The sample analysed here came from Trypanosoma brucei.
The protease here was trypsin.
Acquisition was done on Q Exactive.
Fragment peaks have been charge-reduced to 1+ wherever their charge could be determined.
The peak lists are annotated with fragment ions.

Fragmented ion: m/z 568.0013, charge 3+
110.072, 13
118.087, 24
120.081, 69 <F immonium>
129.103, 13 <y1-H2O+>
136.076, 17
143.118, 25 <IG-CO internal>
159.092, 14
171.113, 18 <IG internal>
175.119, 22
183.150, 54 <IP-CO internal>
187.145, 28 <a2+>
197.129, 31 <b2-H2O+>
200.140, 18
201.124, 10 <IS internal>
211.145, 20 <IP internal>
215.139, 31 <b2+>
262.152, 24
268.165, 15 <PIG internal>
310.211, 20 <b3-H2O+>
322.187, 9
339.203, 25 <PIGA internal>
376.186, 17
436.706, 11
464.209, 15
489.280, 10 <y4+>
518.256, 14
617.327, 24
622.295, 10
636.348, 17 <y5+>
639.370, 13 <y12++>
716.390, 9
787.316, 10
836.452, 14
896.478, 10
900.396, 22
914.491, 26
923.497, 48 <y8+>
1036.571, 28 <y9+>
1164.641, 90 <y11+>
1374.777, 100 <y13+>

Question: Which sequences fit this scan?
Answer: ITIPIGAISSLFADRK [high, 99%]